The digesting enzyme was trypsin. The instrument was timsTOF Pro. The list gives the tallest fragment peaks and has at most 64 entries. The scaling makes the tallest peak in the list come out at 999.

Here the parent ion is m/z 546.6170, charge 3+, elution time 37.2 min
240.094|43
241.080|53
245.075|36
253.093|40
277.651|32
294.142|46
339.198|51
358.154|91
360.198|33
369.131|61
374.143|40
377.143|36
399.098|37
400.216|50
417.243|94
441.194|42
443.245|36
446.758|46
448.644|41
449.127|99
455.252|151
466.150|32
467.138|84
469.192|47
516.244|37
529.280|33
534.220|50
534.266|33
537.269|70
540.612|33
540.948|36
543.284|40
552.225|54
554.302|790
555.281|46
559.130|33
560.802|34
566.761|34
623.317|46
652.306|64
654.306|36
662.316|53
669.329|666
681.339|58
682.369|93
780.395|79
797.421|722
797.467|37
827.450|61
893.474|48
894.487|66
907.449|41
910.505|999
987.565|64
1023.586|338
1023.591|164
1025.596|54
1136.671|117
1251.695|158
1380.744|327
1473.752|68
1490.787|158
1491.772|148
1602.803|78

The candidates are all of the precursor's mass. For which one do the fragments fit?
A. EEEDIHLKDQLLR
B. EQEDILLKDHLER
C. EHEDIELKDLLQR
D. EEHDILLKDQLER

(B)

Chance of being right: 99%
Ion assignments: 417.24 is y3 | 554.30 is y4 | 277.65 is y4++ | 669.33 is y5 | 797.42 is y6 | 910.51 is y7 | 1023.59 is y8 | 1136.67 is y9 | 1251.70 is y10 | 1380.74 is y11 | 400.22 is y3-NH3 | 537.27 is y4-NH3 | 652.31 is y5-NH3 | 780.40 is y6-NH3 | 893.47 is y7-NH3 | 1490.79 is y12-H2O | 1491.77 is y12-NH3 | 240.09 is b2-H2O | 241.08 is b2-NH3 | 534.27 is b9-NH3++ | 540.61 is prec-H2O+++ | 540.95 is prec-NH3+++ | 245.08 is internal ED | 253.09 is internal DH